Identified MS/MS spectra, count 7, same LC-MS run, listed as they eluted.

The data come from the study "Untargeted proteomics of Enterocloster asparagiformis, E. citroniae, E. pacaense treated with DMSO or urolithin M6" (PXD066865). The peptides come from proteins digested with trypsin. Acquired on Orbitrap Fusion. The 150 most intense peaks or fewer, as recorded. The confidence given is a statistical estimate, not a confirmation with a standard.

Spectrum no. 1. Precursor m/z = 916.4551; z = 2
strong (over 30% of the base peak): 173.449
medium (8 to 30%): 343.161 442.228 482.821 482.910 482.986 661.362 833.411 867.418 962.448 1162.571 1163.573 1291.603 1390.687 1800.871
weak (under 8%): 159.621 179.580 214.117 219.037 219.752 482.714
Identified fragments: y6 = 661.362; y8 +GD = 833.411; y9 +E = 962.448; y11 +SL = 1162.571; y12 +E = 1291.603; y13 +V = 1390.687; b2 +VN = 214.117; b3 +E = 343.161; b4 +V = 442.228; y11 isotope = 1163.573
Candidate sequences:
1. VNEVVESLEGDEKTGAR	99%
Chemical formula: C75H126N22O31
Monoisotopic mass: 1830.8959 Da
Intensity explained: 45%
Protein: Chaperonin GroEL (groL, C0CXN0)
Protein positions: 424-440
Species: [Clostridium] asparagiforme
Neutral mass: 1830.896 Da

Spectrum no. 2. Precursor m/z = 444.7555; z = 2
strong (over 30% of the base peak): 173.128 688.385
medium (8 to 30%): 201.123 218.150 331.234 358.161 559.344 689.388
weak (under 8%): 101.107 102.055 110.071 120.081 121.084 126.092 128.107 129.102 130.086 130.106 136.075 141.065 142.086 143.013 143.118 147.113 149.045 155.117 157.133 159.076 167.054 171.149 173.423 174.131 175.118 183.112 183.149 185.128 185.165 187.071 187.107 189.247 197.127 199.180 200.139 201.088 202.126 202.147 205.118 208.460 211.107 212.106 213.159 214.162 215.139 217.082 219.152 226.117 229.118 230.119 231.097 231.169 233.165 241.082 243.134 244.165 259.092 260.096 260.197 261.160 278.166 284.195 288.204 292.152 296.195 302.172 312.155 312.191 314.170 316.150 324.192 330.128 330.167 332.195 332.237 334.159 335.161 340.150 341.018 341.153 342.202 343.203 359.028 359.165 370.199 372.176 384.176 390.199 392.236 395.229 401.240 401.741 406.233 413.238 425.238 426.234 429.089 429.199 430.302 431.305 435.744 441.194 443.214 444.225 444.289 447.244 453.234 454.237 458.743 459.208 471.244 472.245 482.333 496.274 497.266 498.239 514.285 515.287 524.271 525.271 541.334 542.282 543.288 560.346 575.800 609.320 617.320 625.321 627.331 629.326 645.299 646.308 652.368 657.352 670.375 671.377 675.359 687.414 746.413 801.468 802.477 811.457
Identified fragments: y1 +K = 147.113; y2 +A = 218.150; y3 +L = 331.234; y4 +V = 430.302; y5 +E = 559.344; y6 +E = 688.385; y7 +L = 801.468; y7²⁺ = 401.240; b2 +SL = 201.123; b3 +E = 330.167; b4 +E = 459.208; y1-H2O = 129.102; y1-NH3 = 130.086; y2-H2O = 200.139; y5-H2O = 541.334; y6-H2O = 670.375; y7-H2O²⁺ = 392.236; b2-H2O = 183.112; b3-H2O = 312.155; b4-H2O = 441.194; a2 = 173.128; a3 = 302.172; internal LA-CO = 157.133; internal LA = 185.128; internal VL-CO = 185.165; internal EV-H2O = 211.107; internal VL = 213.159; internal LE-CO = 215.139; internal EV = 229.118; internal EE-CO = 231.097; internal EE-H2O = 241.082; internal LE = 243.134; internal EE = 259.092; internal VLA = 284.195; internal EVL-H2O = 324.192; internal EEV-H2O = 340.150; internal EVL = 342.202; internal EEV = 358.161; internal LEE = 372.176; internal EVLA = 413.238; internal LEEV = 471.244; imm. K = 101.107; imm. E = 102.055; y1-H2O isotope = 130.106; a2 isotope = 174.131; b2 isotope = 202.126; internal VL isotope = 214.162; y2 isotope = 219.152; internal EV isotope = 230.119; internal EE isotope = 260.096; y3 isotope = 332.237; internal EEV-H2O isotope = 341.153; internal EVL isotope = 343.203; internal EEV isotope = 359.165; y7²⁺ isotope = 401.741; y4 isotope = 431.305; internal LEEV isotope = 472.245; y5 isotope = 560.346; y6-H2O isotope = 671.377; y6 isotope = 689.388; y7 isotope = 802.477
Candidate sequences:
1. SLEEVLAK	99%
Chemical formula: C39H69N9O14
Monoisotopic mass: 887.4964 Da
Intensity explained: 85%
Neutral mass: 887.496 Da

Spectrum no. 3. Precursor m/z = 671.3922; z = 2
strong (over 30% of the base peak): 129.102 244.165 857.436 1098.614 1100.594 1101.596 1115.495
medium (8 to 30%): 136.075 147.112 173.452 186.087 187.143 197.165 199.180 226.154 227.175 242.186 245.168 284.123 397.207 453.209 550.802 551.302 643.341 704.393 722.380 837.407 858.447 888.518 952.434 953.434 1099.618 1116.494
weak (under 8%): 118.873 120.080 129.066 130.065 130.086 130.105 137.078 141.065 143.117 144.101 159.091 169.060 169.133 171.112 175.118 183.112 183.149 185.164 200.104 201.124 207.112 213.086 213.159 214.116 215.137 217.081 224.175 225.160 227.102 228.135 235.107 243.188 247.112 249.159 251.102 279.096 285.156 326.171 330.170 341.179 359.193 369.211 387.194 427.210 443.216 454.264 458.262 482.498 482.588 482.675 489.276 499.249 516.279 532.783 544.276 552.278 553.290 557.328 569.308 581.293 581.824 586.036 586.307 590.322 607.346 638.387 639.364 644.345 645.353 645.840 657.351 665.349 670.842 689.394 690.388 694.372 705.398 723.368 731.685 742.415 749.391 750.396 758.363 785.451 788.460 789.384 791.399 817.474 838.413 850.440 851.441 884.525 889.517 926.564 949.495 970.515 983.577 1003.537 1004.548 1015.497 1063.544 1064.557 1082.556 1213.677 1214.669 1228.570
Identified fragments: y1 +K = 147.112; y2 +P = 244.165; y3 +D = 359.193; y4 +V = 458.262; y5 +V = 557.328; y6 +F = 704.393; y7 +I = 817.474; y8 +A = 888.518; y9 +D = 1003.537; y10 +P = 1100.594; y10²⁺ = 550.802; y11 +L = 1213.677; y11²⁺ = 607.346; b2 +KL = 242.186; b4 +PD = 454.264; b6 +AI = 638.387; b7 +F = 785.451; b8 +V = 884.525; b9 +V = 983.577; b10 +D = 1098.614; y1-H2O = 129.102; y1-NH3 = 130.086; y2-H2O = 226.154; y3-H2O = 341.179; b2-H2O = 224.175; b2-NH3 = 225.160; internal PDA = 284.123; internal LPD = 326.171; internal LPDA = 397.207; internal PDAIF = 544.276; internal PDAIFV = 643.341; imm. F = 120.080; y1-H2O isotope = 130.105; b2 isotope = 243.188; y2 isotope = 245.168; y10²⁺ isotope = 551.302; internal PDAIFV isotope = 644.345; internal PDAIFV 2nd isotope = 645.353; y6 isotope = 705.398; y8 isotope = 889.517; y9 isotope = 1004.548; b10 isotope = 1099.618; y10 isotope = 1101.596
Candidate sequences:
1. KLPDAIFVVDPK	99%
Chemical formula: C64H104N14O17
Monoisotopic mass: 1340.7704 Da
Intensity explained: 54%
Protein: Small ribosomal subunit protein uS2 (rpsB, A0ABV1DGT5)
Protein positions: 140-151
Species: Enterocloster hominis
Neutral mass: 1340.770 Da

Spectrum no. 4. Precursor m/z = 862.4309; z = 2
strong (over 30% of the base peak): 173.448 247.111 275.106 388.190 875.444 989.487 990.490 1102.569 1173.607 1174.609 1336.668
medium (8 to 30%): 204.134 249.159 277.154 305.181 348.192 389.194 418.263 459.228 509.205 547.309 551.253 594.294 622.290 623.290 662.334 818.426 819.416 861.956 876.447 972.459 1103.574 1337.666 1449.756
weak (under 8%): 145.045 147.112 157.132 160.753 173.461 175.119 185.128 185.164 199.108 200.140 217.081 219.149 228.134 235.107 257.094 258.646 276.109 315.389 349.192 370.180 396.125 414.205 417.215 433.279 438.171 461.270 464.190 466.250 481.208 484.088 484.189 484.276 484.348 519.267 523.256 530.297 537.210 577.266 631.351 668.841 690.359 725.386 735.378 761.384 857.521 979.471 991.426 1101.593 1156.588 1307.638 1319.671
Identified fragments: y1 +K = 147.112; y2 +G = 204.134; y3 +T = 305.181; y4 +I = 418.263; y5 +E = 547.309; y6 +D = 662.334; y8 +GV = 818.426; y9 +G = 875.444; y10 +N = 989.487; y11 +I = 1102.569; y12 +A = 1173.607; y13 +Y = 1336.668; y13²⁺ = 668.841; y14 +L = 1449.756; y14²⁺ = 725.386; b2 +C[+58.0055]L = 275.106; b3 +L = 388.190; b4 +Y = 551.253; b5 +A = 622.290; b6 +I = 735.378; y10-NH3 = 972.459; y12-NH3 = 1156.588; b2-H2O = 257.094; b3-H2O = 370.180; a2 = 247.111; a4 = 523.256; a5 = 594.294; internal AI-CO = 157.132; internal AI = 185.128; internal IN-CO = 200.140; internal IN = 228.134; internal YA = 235.107; internal LY-CO = 249.159; internal LY = 277.154; internal LYA = 348.192; b2 isotope = 276.109; internal LYA isotope = 349.192; b3 isotope = 389.194; b5 isotope = 623.290; y9 isotope = 876.447; y10 isotope = 990.490; y11 isotope = 1103.574; y12 isotope = 1174.609; y13 isotope = 1337.666
Candidate sequences:
1. C[+58.0055]LLYAINGGVDEITGK	90%
Neutral mass: 1722.847 Da

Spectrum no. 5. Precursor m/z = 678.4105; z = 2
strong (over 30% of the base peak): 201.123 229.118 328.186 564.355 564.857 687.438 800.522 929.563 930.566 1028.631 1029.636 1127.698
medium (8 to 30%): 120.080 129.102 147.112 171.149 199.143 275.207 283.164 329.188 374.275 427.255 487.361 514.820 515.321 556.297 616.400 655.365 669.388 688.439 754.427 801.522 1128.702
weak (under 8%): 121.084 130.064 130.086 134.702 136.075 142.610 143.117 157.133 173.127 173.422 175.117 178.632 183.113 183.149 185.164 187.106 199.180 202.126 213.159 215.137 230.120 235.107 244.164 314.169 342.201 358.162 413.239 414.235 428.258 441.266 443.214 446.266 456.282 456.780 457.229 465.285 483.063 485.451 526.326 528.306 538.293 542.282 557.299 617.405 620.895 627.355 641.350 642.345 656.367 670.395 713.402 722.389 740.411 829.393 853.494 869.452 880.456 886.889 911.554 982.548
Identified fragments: y1 +K = 147.112; y2 +K = 275.207; y3 +V = 374.275; y4 +L = 487.361; y5 +E = 616.400; y6 +A = 687.438; y7 +I = 800.522; y8 +E = 929.563; y8²⁺ = 465.285; y9 +V = 1028.631; y9²⁺ = 514.820; y10 +V = 1127.698; y10²⁺ = 564.355; y11²⁺ +I = 620.895; b2 +DI = 229.118; b3 +V = 328.186; b4 +V = 427.255; b5 +E = 556.297; b7 +IA = 740.411; b8 +E = 869.452; b9 +L = 982.548; y1-H2O = 129.102; y1-NH3 = 130.086; y8-H2O = 911.554; y8-H2O²⁺ = 456.282; a2 = 201.123; internal VV-CO = 171.149; internal IV-CO = 185.164; internal VV = 199.143; internal IV = 213.159; internal EIA = 314.169; internal VEI = 342.201; internal VEIA = 413.239; internal IVVE = 441.266; internal EIAE = 443.214; a2 isotope = 202.126; b2 isotope = 230.120; b3 isotope = 329.188; b4 isotope = 428.258; y8-H2O²⁺ isotope = 456.780; y9²⁺ isotope = 515.321; b5 isotope = 557.299; y10²⁺ isotope = 564.857; y5 isotope = 617.405; y6 isotope = 688.439; y7 isotope = 801.522; y8 isotope = 930.566; y9 isotope = 1029.636; y10 isotope = 1128.702
Candidate sequences:
1. DIVVEIAELVKK	99%
Chemical formula: C62H110N14O19
Monoisotopic mass: 1354.8072 Da
Intensity explained: 87%
Protein: Pyruvate, phosphate dikinase (ppdK, A0ABV1DDD0)
Protein positions: 414-425
Species: Enterocloster hominis
Neutral mass: 1354.806 Da

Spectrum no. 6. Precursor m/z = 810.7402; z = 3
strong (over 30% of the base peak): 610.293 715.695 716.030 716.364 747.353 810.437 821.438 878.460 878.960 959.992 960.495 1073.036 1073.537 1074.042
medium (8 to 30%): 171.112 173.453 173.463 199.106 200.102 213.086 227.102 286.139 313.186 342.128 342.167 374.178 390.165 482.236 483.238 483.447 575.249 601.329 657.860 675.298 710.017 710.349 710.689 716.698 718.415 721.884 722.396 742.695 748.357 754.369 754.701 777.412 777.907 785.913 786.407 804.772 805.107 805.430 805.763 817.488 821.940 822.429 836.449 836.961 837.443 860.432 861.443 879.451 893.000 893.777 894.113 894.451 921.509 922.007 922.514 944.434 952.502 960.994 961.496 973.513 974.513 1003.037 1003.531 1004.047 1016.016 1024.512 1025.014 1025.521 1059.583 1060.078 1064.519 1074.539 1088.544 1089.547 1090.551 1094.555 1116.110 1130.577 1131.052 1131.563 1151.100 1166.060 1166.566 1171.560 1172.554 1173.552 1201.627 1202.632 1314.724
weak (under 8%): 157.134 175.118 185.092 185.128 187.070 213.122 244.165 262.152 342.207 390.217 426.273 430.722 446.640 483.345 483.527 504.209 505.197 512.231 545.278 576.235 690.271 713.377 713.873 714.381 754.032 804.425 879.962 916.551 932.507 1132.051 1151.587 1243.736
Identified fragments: y1 +R = 175.118; y2 +S = 262.152; y4 +GY = 482.236; y5 +Q = 610.293; y6 +H = 747.353; y6²⁺ = 374.178; y7 +I = 860.432; y7²⁺ = 430.722; y8 +L = 973.513; y9 +D = 1088.544; y10 +I = 1201.627; y11 +I = 1314.724; y11²⁺ = 657.860; y12²⁺ +Q = 721.884; y13²⁺ +Q = 785.913; y14²⁺ +A = 821.438; y15²⁺ +N = 878.460; y16²⁺ +Y = 959.992; y17²⁺ +E = 1024.512; y18²⁺ +P = 1073.036; y18³⁺ = 715.695; y19³⁺ +D = 754.032; y20²⁺ +A = 1166.060; b2 +VA = 171.112; b3 +D = 286.139; b5 +PE = 512.231; b6 +Y = 675.298; y12-NH3²⁺ = 713.377; y13-NH3²⁺ = 777.412; y18-NH3²⁺ = 1064.519; internal DP-CO = 185.092; internal AD = 187.070; internal PE-CO = 199.106; internal AQ = 200.102; internal DP = 213.086; internal PE = 227.102; internal DPE = 342.128; internal PEY = 390.165; internal PEYN = 504.209; y4 isotope = 483.238; y12-NH3²⁺ isotope = 713.873; y12-NH3²⁺ 2nd isotope = 714.381; y18³⁺ isotope = 716.030; y18³⁺ 2nd isotope = 716.364; y18³⁺ 3rd isotope = 716.698; y6 isotope = 748.357; y19³⁺ isotope = 754.369; y19³⁺ 2nd isotope = 754.701; y13-NH3²⁺ isotope = 777.907; y13²⁺ isotope = 786.407; y14²⁺ isotope = 821.940; y7 isotope = 861.443; y15²⁺ isotope = 878.960; y16²⁺ isotope = 960.495; y16²⁺ 2nd isotope = 960.994; y16²⁺ 3rd isotope = 961.496; y8 isotope = 974.513; y17²⁺ isotope = 1025.014; y17²⁺ 2nd isotope = 1025.521; y18²⁺ isotope = 1073.537; y18²⁺ 2nd isotope = 1074.042; y18²⁺ 3rd isotope = 1074.539; y9 isotope = 1089.547; y9 2nd isotope = 1090.551; y20²⁺ isotope = 1166.566; y10 isotope = 1202.632
Candidate sequences:
1. VADPEYNAQQIIDLIHQGYSR	99%
Chemical formula: C107H164N30O35
Monoisotopic mass: 2429.1975 Da
Intensity explained: 65%
Protein: Glutamine-dependent NAD(+) synthetase (nadE, A0ABV2FXY9)
Protein positions: 17-37
Species: Enterocloster citroniae
Neutral mass: 2429.199 Da

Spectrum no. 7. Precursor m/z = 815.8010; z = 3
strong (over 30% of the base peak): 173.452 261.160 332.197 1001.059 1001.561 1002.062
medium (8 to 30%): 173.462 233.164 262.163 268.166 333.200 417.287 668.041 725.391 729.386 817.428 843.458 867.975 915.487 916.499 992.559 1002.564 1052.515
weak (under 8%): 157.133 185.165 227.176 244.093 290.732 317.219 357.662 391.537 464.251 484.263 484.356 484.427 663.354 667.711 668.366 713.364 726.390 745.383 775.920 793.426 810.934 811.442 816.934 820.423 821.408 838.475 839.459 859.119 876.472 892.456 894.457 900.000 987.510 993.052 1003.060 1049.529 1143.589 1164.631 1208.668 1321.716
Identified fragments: y3 +IGK = 317.219; y7 = 725.391; y8 +I = 838.475; y12 = 1208.668; y16²⁺ = 810.934; y20²⁺ = 1001.059; b2 +IF = 261.160; b3 +A = 332.197; y20-NH3²⁺ = 992.559; a2 = 233.164; internal IPG = 268.166; b2 isotope = 262.163; b3 isotope = 333.200; y7 isotope = 726.390; y16²⁺ isotope = 811.442; y20-NH3²⁺ isotope = 993.052; y20²⁺ isotope = 1001.561; y20²⁺ 2nd isotope = 1002.062; y20²⁺ 3rd isotope = 1002.564
Candidate sequences:
1. IFAIPGLIANNIDAALIHEAAIGK	90%
Chemical formula: C113H185N29O31
Monoisotopic mass: 2444.3791 Da
Intensity explained: 60%
Protein: ABC transporter permease (ABID13_001067, A0A3E2VLH7)
Protein positions: 254-277
Species: Enterocloster citroniae
Neutral mass: 2444.381 Da